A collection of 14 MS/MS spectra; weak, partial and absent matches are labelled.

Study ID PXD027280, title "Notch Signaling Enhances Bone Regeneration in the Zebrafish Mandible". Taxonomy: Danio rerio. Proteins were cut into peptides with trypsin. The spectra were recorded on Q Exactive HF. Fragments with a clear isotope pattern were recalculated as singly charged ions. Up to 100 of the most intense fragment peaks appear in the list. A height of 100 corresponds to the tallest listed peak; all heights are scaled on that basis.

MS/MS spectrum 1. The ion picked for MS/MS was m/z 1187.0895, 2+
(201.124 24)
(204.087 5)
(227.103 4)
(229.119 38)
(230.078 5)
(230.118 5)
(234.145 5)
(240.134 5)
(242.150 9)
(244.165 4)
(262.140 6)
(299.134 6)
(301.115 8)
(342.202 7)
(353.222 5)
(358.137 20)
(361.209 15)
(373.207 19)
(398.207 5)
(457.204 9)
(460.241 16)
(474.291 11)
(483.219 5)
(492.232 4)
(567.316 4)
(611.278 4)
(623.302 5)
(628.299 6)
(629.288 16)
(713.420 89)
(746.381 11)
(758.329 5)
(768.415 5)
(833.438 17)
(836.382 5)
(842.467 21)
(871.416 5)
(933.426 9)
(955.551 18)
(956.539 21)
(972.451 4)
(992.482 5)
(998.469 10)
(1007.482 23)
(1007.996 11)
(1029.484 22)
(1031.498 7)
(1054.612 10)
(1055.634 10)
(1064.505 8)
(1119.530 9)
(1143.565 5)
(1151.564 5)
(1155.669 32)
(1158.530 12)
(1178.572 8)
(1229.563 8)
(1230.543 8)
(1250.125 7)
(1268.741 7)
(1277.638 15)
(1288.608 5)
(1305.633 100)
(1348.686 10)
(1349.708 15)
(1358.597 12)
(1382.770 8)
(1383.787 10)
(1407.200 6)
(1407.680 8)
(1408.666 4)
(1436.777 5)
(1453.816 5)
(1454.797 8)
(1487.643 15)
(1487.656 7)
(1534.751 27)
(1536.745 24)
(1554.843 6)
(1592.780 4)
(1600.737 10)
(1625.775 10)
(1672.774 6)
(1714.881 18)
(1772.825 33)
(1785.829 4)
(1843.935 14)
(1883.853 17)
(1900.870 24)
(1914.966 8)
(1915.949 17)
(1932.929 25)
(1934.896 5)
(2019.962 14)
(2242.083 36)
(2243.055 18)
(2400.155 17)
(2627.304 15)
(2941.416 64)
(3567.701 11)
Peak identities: 262.140 y2+, 361.209 y3+, 474.291 y4+, 713.420 y7+, 842.467 y8+, 955.551 y9+, 1054.612 y10+, 1155.669 y11+, 1268.741 y12+, 1382.770 y13+, 1453.816 y14+, 1554.843 y15+, 1714.881 y16+, 1843.935 y17+, 1914.966 y18+, 230.078 b2+, 301.115 b3+, 358.137 b4+, 457.204 b5+, 1436.777 y14-NH3+, 240.134 internal PAA, 342.202 internal VLE, 567.316 internal PAAIVD
Possible peptides: {"NDAGVAEC[+57.0215]TANLTVLEPAAIVDK at M+2": "favoured", "NDAGVAEC[+57.0215]TAN[+0.9840]LTVLEPAAIVDK at M+1": "outside chance"}
The 1 Da shift has two readings: isotope or deamidation.
From protein: Titin isoform X1 (ttn.2, A0AC58GHF7) | Location: 6785-6807

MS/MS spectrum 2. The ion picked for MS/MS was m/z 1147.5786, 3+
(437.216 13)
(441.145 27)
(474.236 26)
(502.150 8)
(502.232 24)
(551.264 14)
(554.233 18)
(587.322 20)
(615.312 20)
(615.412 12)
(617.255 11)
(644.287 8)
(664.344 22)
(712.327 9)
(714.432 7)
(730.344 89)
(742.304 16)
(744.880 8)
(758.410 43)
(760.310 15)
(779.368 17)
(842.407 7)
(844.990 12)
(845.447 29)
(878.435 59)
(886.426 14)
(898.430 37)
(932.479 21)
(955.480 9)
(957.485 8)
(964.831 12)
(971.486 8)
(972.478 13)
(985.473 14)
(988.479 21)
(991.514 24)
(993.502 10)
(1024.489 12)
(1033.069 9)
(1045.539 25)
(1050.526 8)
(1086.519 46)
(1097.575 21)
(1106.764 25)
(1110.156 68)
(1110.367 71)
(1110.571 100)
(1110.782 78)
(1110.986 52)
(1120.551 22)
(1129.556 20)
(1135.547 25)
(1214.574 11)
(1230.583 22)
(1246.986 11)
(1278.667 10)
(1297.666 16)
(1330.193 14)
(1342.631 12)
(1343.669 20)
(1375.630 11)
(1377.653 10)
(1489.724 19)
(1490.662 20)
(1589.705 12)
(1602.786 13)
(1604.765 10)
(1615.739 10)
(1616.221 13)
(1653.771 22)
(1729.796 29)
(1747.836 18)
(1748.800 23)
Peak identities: 932.479 y16++, 971.486 b9+, 664.344 b12++, 1214.574 b22++
Possible peptides: {"ATTTNEQKPKDLTFTDVDSTSM[+15.9949]LVKWNVPR at M+2": "uncertain"}

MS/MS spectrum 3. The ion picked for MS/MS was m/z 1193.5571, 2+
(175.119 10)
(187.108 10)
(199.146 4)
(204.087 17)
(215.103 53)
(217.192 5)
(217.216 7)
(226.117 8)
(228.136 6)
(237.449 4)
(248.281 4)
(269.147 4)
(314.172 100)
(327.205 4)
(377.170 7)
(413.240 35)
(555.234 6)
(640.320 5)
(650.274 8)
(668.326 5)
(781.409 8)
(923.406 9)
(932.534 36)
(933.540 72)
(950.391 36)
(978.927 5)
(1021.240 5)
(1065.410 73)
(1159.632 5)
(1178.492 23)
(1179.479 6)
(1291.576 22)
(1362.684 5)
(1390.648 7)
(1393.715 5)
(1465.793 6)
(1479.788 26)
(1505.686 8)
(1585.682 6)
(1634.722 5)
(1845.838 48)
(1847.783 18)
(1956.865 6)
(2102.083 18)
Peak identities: 377.170 y3+, 650.274 y5+, 950.391 y8+, 1065.410 y9+, 1178.492 y10+, 1291.576 y11+, 1390.648 y12+, 1505.686 y13+, 1634.722 y14+, 1845.838 y16+, 923.406 y16++, 215.103 b2+, 314.172 b3+, 413.240 b4+, 1956.865 y17-NH3+, 978.927 y17-NH3++, 187.108 a2+, 199.146 internal VV, 226.117 internal QP, 228.136 internal VQ, 327.205 internal VVQ, 668.326 internal PNEDVL
Possible peptides: {"DVVVQPNEDVLLN[+0.9840]GNESWDDK": "secure"}
Calculated monoisotopic mass: 2385.0972 Da | Intensity explained: 63% | Bond coverage: 13 of 20 | From protein: Kunitz-type protease inhibitor 1b precursor (spint1b, A9JR82) | Location: 146-166 | Stretches of unproven order: D1-V2, P6-N7, G14-E16, S17-W18, D19-K21

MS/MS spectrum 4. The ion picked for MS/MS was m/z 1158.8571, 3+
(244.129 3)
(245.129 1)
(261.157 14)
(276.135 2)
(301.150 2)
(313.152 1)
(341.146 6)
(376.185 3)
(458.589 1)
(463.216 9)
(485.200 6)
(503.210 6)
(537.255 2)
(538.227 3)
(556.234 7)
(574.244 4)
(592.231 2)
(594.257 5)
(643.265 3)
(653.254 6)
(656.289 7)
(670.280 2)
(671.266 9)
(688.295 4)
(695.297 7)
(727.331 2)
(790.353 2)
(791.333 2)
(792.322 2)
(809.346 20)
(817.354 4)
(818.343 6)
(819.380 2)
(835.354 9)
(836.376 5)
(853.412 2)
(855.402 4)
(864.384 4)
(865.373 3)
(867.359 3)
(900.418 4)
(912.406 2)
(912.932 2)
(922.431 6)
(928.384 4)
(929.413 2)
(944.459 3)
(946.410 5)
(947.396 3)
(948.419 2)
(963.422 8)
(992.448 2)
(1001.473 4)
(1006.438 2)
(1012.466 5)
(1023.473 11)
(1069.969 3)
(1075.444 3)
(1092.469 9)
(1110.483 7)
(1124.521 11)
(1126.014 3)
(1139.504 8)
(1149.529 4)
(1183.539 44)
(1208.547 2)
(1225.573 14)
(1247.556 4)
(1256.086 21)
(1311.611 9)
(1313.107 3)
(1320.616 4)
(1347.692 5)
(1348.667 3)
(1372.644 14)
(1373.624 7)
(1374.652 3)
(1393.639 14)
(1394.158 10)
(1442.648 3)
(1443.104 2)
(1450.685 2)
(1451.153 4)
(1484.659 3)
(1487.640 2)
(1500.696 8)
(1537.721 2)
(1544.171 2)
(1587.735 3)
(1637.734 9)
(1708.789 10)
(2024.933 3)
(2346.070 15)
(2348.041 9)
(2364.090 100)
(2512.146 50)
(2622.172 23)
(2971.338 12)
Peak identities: 1373.624 y12+, 855.402 y15++, 2024.933 y18+, 2512.146 y22+, 1320.616 y23++, 1394.158 y24++, 1451.153 y25++, 1587.735 y28++, 244.129 b3+, 301.150 b4+, 503.210 b6+, 574.244 b7+, 688.295 b8+, 835.354 b9+, 1450.685 b14+, 1537.721 b15+, 792.322 y7-H2O+, 1006.438 y9-H2O+, 1208.547 y11-H2O+, 1484.659 y13-NH3+, 1126.014 y20-NH3++, 2348.041 y21-NH3+, 1247.556 y22-H2O++, 2622.172 y23-H2O+, 1311.611 y23-H2O++, 1442.648 y25-NH3++, 485.200 b6-H2O+, 556.234 b7-H2O+, 670.280 b8-H2O+, 671.266 b8-NH3+, 817.354 b9-H2O+, 818.343 b9-NH3+, 946.410 b10-NH3+, 341.146 internal PQD, 656.289 internal PQDSLD
Possible peptides: {"SGVGSDANFKFPQDSLDAHQFTTTINTMSDDK": "probable"}
Calculated monoisotopic mass: 3473.5681 Da | Intensity explained: 32% | Bond coverage: 11 of 31 | Stretches of unproven order: S1-V3, S5-D6, F11-D14, L16-D17, A18-Q20, F21-K32

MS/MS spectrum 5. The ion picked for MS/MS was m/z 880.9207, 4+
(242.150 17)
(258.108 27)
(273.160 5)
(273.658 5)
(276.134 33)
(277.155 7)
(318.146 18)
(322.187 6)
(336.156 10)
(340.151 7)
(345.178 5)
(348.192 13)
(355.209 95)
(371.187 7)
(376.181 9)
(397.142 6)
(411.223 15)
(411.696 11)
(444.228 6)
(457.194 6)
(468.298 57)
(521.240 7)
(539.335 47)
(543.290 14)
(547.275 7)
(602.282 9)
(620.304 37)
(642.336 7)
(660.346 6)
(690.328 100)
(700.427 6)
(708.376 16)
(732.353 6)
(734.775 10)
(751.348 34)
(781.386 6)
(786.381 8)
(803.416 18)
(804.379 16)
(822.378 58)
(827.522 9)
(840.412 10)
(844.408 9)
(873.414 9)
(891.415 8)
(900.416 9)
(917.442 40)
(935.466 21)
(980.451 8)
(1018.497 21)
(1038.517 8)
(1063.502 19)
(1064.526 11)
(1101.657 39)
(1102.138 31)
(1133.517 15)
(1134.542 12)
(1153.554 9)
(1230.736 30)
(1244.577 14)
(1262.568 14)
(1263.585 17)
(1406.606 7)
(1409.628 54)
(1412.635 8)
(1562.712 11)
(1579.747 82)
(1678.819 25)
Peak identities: 355.209 y3+, 468.298 y4+, 539.335 y5+, 690.328 y6+, 803.416 y7+, 917.442 y8+, 1018.497 y9+, 1133.517 y10+, 1262.568 y11+, 1409.628 y12+, 1579.747 y14+, 1678.819 y15+, 276.134 b2+, 521.240 b5+, 620.304 b6+, 751.348 b7+, 822.378 b8+, 935.466 b9+, 786.381 y7-NH3+, 900.416 y8-NH3+, 1244.577 y11-H2O+, 1562.712 y14-NH3+, 602.282 b6-H2O+, 804.379 b8-H2O+, 242.150 internal LQ, 258.108 internal QE, 277.155 internal YL, 322.187 internal AIH, 345.178 internal SSAV, 348.192 internal AYL, 444.228 internal MALQ
Possible peptides: {"FQSSAVMALQESSEAYLVGLFEDTNLC[+47.9847]AIHAK": "probable"}
Calculated monoisotopic mass: 3519.6538 Da | Intensity explained: 68% | Bond coverage: 18 of 31 | From protein: Histone H3-like (si:ch211-113a14.27, A0AC58IZ80) | Location: 85-116 | Stretches of unproven order: F1-Q2, S3-A5, Q10-L17, G19-L20, H30-K32

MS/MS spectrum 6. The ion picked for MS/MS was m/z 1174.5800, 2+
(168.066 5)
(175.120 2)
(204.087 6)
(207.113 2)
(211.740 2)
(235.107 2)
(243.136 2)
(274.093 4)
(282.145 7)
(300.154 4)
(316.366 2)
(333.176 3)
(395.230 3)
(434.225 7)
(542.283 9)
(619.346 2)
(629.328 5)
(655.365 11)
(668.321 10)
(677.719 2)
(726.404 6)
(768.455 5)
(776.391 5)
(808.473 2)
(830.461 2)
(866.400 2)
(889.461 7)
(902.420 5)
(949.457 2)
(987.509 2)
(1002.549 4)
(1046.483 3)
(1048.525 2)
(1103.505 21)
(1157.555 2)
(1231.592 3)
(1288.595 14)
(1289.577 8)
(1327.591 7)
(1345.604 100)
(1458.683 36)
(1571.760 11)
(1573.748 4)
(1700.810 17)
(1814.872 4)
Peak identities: 333.176 y3+, 434.225 y4+, 668.321 y6+, 902.420 y8+, 1046.483 y10+, 1103.505 y11+, 1288.595 y13+, 1345.604 y14+, 1458.683 y15+, 1571.760 y16+, 1700.810 y17+, 235.107 b2+, 776.391 b7+, 889.461 b8+, 1002.549 b9+, 1327.591 y14-H2O+, 949.457 y19-NH3++, 1048.525 y21-NH3++, 629.328 b6-H2O+, 207.113 a2+, 282.145 internal PTT-H2O, 300.154 internal PTT, 542.283 internal PTTLE, 655.365 internal PTTLEL
Possible peptides: {"AYPTTLELIGGQGGSSFSFTGEK at M+1": "secure"}
Calculated monoisotopic mass: 2346.1380 Da | Intensity explained: 80% | Bond coverage: 12 of 22 | From protein: Jacalin 4 (jac4, E9QIV8) | Location: 2-24 | Stretches of unproven order: A1-Y2, P3-L6, G11-Q12, G14-S15, S16-F17, S18-F19, G21-K23

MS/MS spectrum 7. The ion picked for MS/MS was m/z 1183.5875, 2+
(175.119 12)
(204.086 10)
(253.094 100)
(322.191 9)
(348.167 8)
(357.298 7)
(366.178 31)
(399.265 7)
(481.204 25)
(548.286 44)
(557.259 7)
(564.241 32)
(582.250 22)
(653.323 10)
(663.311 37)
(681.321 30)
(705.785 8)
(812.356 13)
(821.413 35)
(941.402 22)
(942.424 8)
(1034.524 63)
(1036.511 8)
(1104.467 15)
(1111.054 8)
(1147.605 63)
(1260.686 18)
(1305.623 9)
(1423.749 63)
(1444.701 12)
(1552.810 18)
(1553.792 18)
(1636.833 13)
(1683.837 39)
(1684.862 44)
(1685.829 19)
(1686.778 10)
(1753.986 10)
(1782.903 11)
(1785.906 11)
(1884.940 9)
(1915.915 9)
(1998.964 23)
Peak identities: 175.119 y1+, 322.191 y2+, 548.286 y4+, 821.413 y7+, 1034.524 y9+, 1147.605 y10+, 1260.686 y11+, 1423.749 y12+, 1552.810 y13+, 1683.837 y14+, 1782.903 y15+, 1998.964 y17+, 253.094 b2+, 366.178 b3+, 481.204 b4+, 582.250 b5+, 681.321 b6+, 812.356 b7+, 941.402 b8+, 1104.467 b9+, 1444.701 b12+, 348.167 b3-H2O+, 564.241 b5-H2O+, 663.311 b6-H2O+, 653.323 a6+
Possible peptides: {"DHIDTVMEYLINVTTAPEFR at M+2": "secure"}
Calculated monoisotopic mass: 2363.1467 Da | Intensity explained: 78% | Bond coverage: 15 of 19 | From protein: Cytochrome b-c1 complex subunit 2, mitochondrial (uqcrc2b, Q6IQ59) | Location: 129-148 | Stretches of unproven order: D1-H2, T14-A16, P17-E18

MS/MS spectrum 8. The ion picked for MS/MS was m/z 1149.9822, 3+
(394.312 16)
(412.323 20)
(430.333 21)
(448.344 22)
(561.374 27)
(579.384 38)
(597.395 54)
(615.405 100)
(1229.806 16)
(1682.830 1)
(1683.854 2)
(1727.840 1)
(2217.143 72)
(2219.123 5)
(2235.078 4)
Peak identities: 1229.806 b11+, 615.405 b11++
Possible peptides: {"KKVPVQVPKPKPPLTDQN[+0.9840]VSRPVTSTVSQYK at M+1": "outside chance", "KKVPVQVPKPKPPLTDQ[+0.9840]N[+0.9840]VSRPVTSTVSQYK": "outside chance", "KKVPVQVPKPKPPLTDQN[+0.9840]VSRPVTSTVSQ[+0.9840]YK": "outside chance", "KKVPVQVPKPKPPLTDQ[+0.9840]NVSRPVTSTVSQYK at M+1": "outside chance"}

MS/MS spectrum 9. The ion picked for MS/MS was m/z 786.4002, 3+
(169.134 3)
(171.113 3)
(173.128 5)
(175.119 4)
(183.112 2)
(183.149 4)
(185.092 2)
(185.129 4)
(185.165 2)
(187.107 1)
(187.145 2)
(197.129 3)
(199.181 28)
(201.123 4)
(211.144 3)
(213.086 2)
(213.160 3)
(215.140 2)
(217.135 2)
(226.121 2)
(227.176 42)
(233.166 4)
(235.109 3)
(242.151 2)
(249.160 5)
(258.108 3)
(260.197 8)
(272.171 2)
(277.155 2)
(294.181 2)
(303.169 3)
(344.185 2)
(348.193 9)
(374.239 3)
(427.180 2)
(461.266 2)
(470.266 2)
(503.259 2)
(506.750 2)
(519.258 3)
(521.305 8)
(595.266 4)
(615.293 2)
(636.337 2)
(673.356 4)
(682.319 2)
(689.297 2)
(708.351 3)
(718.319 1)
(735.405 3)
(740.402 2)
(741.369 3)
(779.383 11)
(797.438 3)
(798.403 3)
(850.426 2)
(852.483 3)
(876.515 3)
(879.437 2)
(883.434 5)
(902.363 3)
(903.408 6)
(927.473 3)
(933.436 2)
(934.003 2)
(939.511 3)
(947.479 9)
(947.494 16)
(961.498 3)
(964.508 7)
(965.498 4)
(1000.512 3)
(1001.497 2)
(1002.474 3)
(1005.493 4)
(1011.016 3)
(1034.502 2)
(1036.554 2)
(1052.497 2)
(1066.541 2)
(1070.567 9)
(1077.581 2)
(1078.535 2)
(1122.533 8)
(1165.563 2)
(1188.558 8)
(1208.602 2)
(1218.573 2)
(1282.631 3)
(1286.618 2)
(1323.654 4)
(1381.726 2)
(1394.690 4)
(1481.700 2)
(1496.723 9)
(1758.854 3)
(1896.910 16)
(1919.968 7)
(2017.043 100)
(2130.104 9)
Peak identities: 175.119 y1+, 272.171 y2+, 595.266 y4+, 708.351 y5+, 779.383 y6+, 964.508 y7+, 1077.581 y8+, 1323.654 y10+, 1394.690 y11+, 1481.700 y12+, 741.369 y12++, 798.403 y13++, 883.434 y15++, 1896.910 y16+, 1005.493 y17++, 1122.533 y19++, 185.129 b2+, 348.193 b3+, 947.479 y7-NH3+, 1078.535 y18-NH3++, 1034.502 b18-H2O++
Possible peptides: {"IAYLMGLNSADMLK[+57.0215]ALC[+57.0215]YPR": "probable"}
Calculated monoisotopic mass: 2356.1742 Da | Intensity explained: 21% | Bond coverage: 16 of 19 | Stretches of unproven order: G6-L7, D11-M12, C17-Y18

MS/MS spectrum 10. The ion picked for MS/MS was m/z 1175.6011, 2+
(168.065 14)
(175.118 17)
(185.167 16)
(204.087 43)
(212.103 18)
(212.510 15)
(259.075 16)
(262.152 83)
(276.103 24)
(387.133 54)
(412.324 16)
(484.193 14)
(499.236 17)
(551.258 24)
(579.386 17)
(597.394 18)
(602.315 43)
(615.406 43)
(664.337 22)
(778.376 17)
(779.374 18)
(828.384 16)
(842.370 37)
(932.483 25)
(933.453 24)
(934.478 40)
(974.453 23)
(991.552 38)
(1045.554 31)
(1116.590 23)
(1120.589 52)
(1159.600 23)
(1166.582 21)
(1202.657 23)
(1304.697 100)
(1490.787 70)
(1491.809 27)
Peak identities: 991.552 y8+, 1120.589 y9+, 1304.697 y11+, 1490.787 y13+, 276.103 b2+, 212.103 b2-CH4SO+, 259.075 b2-NH3+, 387.133 b3-NH3+, 499.236 b4-H2O+, 842.370 b7-NH3+, 1166.582 parent-NH3++
Possible peptides: {"QM[+15.9949]QLENVSVALEFLDIENIK at M+1": "favoured", "QM[+15.9949]QLEN[+0.9840]VSVALEFLDIENIK": "outside chance"}
The 1 Da shift has two readings: isotope or deamidation.
From protein: Filamin-A isoform X1 (flna, A0A8M3AYA1) | Location: 102-121

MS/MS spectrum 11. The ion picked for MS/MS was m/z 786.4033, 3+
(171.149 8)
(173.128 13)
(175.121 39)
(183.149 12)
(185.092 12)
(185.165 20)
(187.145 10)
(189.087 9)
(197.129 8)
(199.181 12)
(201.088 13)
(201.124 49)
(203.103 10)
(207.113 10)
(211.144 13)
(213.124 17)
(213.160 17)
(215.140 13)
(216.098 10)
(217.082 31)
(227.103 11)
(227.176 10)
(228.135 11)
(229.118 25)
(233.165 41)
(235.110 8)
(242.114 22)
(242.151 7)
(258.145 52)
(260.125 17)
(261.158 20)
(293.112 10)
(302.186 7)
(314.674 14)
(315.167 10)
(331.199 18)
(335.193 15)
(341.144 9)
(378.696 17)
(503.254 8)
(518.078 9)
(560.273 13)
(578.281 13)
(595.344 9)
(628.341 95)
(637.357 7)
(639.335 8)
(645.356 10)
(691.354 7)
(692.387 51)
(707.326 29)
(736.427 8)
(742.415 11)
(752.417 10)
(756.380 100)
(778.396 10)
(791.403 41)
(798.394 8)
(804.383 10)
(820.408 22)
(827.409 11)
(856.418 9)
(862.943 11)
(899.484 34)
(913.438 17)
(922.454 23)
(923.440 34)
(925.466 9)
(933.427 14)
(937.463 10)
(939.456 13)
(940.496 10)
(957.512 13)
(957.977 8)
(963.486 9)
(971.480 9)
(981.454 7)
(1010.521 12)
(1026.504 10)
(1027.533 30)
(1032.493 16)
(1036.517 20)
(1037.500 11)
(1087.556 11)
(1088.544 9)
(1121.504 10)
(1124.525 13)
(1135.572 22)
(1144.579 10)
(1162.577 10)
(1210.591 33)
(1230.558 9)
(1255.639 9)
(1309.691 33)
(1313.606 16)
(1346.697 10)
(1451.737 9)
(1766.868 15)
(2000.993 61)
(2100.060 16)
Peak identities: 335.193 y3+, 595.344 y5+, 1210.591 y10+, 1451.737 y12+, 827.409 y14++, 1766.868 y15+, 2000.993 y17+, 2100.060 y18+, 1135.572 y20++, 258.145 b3+
Possible peptides: {"SAVVSFLSDIQSK[+57.0215]NNDLFTSK": "outside chance", "SAVVSFLSDIQSKNND[+57.0215]LFTSK": "outside chance"}
Same sequence; the site is what is uncertain.

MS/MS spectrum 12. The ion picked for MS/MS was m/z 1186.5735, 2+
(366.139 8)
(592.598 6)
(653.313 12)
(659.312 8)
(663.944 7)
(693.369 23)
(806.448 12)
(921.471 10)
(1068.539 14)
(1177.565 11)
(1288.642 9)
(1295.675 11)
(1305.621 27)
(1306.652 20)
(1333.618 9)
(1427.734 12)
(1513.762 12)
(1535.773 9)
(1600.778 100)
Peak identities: 693.369 y6+, 806.448 y7+, 921.471 y8+, 1068.539 y9+, 1295.675 y11+, 1513.762 y13+, 1600.778 y14+, 1177.565 parent-NH3++
Possible peptides: {"AQSAQDAVSSMNLFDLGGQYLR at M+1": "probable"}
Calculated monoisotopic mass: 2370.1274 Da | Intensity explained: 60% | Bond coverage: 7 of 21 | From protein: Poly(U)-binding-splicing factor PUF60a isoform X1 (puf60a, F1QZ57) | Location: 255-276 | Stretches of unproven order: A1-V8, S10-M11, N12-L13, G17-R22

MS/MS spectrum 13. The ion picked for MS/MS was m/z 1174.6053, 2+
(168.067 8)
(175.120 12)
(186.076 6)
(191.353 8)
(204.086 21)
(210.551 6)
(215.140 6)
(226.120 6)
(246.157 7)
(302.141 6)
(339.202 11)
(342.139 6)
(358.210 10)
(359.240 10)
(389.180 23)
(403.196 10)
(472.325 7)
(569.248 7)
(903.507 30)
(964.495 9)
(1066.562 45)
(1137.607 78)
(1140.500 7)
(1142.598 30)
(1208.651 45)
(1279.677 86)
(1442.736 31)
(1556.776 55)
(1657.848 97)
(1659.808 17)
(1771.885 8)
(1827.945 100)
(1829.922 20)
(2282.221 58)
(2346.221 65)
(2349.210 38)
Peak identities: 175.120 y1+, 246.157 y2+, 359.240 y3+, 472.325 y4+, 903.507 y8+, 1066.562 y9+, 1137.607 y10+, 1208.651 y11+, 1279.677 y12+, 1442.736 y13+, 1556.776 y14+, 1657.848 y15+, 1827.945 y17+, 403.196 b4-H2O+, 215.140 internal LT
Possible peptides: {"YGISVGLTNYAAAYC[+57.0215]TGLLLAR at M+1": "secure"}
Calculated monoisotopic mass: 2346.2042 Da | Intensity explained: 63% | Bond coverage: 13 of 21 | From protein: Large ribosomal subunit protein uL18 (rpl5b, Q6IQB1) | Location: 86-107 | Stretches of unproven order: Y1-V5, G6-L7, C15-L18

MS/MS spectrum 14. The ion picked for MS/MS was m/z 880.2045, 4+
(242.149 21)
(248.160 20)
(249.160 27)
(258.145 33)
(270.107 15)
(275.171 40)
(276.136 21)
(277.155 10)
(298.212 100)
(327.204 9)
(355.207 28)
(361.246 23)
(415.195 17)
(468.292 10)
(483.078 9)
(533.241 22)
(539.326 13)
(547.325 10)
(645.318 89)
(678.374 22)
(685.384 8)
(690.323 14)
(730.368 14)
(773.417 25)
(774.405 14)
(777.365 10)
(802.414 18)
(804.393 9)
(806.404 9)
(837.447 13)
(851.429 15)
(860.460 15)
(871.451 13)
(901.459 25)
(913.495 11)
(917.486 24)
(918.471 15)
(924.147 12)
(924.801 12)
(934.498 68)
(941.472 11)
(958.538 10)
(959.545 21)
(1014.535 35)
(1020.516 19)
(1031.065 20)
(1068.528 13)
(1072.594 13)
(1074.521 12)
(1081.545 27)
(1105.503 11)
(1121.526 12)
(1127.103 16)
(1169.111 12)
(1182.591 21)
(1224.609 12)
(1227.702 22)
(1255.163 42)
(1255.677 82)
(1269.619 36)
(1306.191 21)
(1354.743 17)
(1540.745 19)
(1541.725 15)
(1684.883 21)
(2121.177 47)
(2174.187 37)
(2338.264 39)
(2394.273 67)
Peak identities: 275.171 y2+, 645.318 y6+, 773.417 y7+, 901.459 y8+, 1014.535 y9+, 1354.743 y12+, 860.460 y15++, 1031.065 y18++, 2174.187 y19+, 2394.273 y21+, 1255.163 y22++, 924.147 y24+++, 298.212 b3+, 258.145 y2-NH3+, 730.368 b7-H2O+
Possible peptides: {"ALLYGTEC[+57.0215]TN[+0.9840]GYIDLLEHVLQVLQKPTGDQK": "probable"}
Calculated monoisotopic mass: 3516.7810 Da | Intensity explained: 35% | Bond coverage: 13 of 30 | From protein: Talin-2a isoform X1 (tln2a, A0AC58FZB3) | Location: 2238-2268 | Stretches of unproven order: A1-L3, Y4-E7, C8-T9, G11-Y12, D14-L16, E17-V19, L20-V22, P26-D29, Q30-K31